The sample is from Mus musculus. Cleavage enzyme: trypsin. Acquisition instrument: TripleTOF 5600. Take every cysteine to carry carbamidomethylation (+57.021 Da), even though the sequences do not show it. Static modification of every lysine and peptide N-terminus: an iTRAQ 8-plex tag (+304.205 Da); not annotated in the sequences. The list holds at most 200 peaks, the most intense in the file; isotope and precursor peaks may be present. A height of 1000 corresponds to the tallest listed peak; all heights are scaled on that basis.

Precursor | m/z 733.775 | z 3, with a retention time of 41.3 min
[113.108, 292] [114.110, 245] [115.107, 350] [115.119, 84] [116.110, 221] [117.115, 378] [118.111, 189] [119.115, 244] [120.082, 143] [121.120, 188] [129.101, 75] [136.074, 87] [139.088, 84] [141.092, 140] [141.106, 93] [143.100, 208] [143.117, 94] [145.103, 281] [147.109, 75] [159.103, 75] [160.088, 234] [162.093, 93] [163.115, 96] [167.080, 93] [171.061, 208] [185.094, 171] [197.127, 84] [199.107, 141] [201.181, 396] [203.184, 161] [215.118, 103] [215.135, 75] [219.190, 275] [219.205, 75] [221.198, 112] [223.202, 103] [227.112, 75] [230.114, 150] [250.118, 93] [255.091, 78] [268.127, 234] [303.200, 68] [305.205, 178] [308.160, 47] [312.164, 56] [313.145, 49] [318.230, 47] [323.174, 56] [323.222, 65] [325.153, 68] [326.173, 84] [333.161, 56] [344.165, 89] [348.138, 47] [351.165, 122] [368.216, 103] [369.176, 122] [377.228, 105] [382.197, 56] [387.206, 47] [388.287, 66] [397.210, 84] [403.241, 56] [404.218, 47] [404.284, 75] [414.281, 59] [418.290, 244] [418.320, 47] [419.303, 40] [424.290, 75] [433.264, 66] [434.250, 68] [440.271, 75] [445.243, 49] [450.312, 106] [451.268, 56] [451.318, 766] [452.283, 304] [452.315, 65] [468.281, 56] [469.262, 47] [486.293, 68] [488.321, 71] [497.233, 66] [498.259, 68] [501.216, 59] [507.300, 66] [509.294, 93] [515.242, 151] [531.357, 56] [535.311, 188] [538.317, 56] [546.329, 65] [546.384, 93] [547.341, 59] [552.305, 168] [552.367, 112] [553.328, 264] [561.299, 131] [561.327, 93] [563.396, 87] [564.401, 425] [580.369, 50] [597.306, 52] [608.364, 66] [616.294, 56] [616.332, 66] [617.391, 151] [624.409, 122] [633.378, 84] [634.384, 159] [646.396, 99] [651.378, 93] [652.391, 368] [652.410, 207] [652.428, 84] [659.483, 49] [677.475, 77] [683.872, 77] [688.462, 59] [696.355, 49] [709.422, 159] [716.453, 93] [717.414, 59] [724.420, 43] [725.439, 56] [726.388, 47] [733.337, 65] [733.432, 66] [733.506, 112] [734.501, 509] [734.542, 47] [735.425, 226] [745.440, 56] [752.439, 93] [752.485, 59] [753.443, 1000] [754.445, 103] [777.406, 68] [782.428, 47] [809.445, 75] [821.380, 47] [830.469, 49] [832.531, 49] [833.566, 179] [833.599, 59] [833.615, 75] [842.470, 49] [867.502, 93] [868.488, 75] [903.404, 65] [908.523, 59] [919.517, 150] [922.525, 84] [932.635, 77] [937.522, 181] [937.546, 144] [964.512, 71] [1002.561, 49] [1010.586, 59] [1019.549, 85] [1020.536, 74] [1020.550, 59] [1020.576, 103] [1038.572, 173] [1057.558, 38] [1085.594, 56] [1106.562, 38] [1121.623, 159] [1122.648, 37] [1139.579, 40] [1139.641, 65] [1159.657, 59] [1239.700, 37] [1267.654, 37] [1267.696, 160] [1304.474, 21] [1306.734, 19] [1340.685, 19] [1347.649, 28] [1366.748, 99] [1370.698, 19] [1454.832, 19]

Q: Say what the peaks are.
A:
- 451.318: y1
- 564.401: y2
- 677.475: y3
- 833.566: y5
- 932.635: y6
- 452.283: b1
- 553.328: b2
- 652.391: b3
- 753.443: b4
- 937.522: b6
- 1038.572: b7
- 1139.641: b8
- 1267.696: b9
- 1366.748: b10
- 535.311: b2-H2O
- 634.384: b3-H2O
- 735.425: b4-H2O
- 919.517: b6-H2O
- 1020.576: b7-H2O
- 1121.623: b8-H2O
- 424.290: a1
- 624.409: a3
- 1010.586: a7
- 515.242: internal-PSTTQ
- 113.108: tag reporter
- 114.110: tag reporter
- 115.107: tag reporter
- 115.119: tag reporter
- 116.110: tag reporter
- 117.115: tag reporter
- 118.111: tag reporter
- 119.115: tag reporter
- 121.120: tag reporter
- 754.445: b4 13C

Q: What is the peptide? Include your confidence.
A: {"FTVTPSTTQVVGILK": "99%"}

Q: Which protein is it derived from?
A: F-actin-capping protein subunit alpha-2 (Capza2, P47754), residues 179 to 193.

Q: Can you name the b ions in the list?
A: b1, b2, b3, b4, b6, b7, b8, b9 and b10.